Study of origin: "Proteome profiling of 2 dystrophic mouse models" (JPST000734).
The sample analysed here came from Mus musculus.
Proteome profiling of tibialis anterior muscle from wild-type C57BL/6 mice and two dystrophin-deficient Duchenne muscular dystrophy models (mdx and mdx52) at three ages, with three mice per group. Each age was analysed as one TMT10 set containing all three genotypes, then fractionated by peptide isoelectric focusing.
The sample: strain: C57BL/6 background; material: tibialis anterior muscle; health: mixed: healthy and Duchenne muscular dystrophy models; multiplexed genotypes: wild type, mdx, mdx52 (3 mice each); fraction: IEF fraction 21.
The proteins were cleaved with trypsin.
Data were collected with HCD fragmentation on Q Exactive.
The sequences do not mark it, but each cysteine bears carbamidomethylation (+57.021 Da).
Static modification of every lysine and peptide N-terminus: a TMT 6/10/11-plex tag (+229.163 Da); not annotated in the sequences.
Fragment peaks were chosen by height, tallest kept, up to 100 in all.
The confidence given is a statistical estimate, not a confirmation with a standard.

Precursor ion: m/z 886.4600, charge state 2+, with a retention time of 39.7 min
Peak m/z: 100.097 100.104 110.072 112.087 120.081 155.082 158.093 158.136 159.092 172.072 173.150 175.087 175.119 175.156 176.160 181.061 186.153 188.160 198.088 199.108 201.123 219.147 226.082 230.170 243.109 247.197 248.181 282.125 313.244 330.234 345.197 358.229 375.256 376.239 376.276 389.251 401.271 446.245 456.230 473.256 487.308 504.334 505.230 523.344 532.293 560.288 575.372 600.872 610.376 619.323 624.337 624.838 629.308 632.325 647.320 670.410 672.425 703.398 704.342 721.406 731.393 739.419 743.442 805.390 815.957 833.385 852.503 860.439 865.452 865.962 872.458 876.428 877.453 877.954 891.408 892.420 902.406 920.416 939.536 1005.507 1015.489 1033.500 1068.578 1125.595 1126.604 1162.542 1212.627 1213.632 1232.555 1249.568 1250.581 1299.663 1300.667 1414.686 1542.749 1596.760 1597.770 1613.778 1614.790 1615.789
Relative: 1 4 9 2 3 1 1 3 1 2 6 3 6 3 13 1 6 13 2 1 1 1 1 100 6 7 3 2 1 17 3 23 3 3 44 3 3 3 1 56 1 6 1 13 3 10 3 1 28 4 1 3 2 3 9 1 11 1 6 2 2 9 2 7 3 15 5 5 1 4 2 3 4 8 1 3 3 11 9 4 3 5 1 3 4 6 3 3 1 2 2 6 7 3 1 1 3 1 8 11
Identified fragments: 120.081: immonium F; 201.123: internal SL; 230.170: whole tag; 330.234: a1; 358.229: b1; 376.276: y1; 456.230: b2-NH3; 473.256: b2; 523.344: y2; 532.293: a3; 560.288: b3; 610.376: y3; 619.323: a4; 629.308: b4-H2O; 647.320: b4; 704.342: b5; 721.406: y4-H2O; 739.419: y4; 805.390: a6; 833.385: b6; 852.503: y5; 877.453: prec-H2O^2; 877.954: prec-NH3^2; 892.420: a7; 902.406: b7-H2O; 920.416: b7; 939.536: y6; 1005.507: a8; 1015.489: b8-H2O; 1033.500: b8; 1068.578: y7; 1125.595: y8; 1126.604: y8 isotope; 1162.542: b9; 1212.627: y9; 1213.632: y9 isotope; 1232.555: b10-NH3; 1249.568: b10; 1250.581: b10 isotope; 1299.663: y10; 1300.667: y10 isotope; 1414.686: y11
Best candidate: QDSSGQ[+0.9840]SLESFK
Confidence: confident
Close rivals: none
Formula: C70[13C]8H124N16[15N]2O28
Theoretical neutral mass: 1770.9042 Da
Bonds covered: 11 of 11
Source protein: Myosin-binding protein C, fast-type (Mybpc2, Q5XKE0)
Protein positions: 154-165
Species: Mus musculus
Precursor neutral mass: 1770.905 Da
Stretches of unproven order: none